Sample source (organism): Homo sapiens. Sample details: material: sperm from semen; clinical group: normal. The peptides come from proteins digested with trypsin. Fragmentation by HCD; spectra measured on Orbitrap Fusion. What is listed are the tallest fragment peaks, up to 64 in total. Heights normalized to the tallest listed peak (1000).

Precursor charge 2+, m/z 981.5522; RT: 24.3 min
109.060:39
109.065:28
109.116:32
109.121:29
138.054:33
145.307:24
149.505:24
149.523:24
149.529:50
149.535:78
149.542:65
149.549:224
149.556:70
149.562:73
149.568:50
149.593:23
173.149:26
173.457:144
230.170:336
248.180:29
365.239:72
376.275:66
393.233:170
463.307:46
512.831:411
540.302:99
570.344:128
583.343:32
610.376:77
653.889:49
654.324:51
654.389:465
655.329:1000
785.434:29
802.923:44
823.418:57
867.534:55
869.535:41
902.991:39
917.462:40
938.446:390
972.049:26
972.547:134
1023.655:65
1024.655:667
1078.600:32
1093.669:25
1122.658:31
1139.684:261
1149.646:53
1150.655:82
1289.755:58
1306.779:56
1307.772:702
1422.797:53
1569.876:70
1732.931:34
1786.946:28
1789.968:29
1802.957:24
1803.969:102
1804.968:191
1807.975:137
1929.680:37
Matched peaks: 376.28: y1, 463.31: y2, 610.38: y3, 1024.66: y5, 512.83: y5++, 1139.68: y6, 570.34: y6++, 1307.77: y8, 654.39: y8++, 1422.80: y9, 1569.88: y10, 785.43: y10++, 393.23: b1, 540.30: b2, 655.33: b3, 823.42: b5, 938.45: b6, 1122.66: y6-NH3, 1289.76: y8-H2O, 365.24: a1, 972.55: prec-H2O++, 230.17: whole tag
Sequence: (tmt)-YFDPAN(deam)GK(tmt)FSK(tmt) (prob. 0.99)
PTMs: a TMT 6/10/11-plex tag on the N-terminus, deamidation on N6, a TMT 6/10/11-plex tag on K8 and a TMT 6/10/11-plex tag on K11
Chemical formula: C84[13C]12H143N16[15N]3O24
Precursor error: +1.6 ppm
Backbone bonds with an ion: 8 of 10
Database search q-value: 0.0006
Protein: Elongation factor 2 (EEF2, P13639)
Order not fixed by the main ion series: P4-A5, G7-K8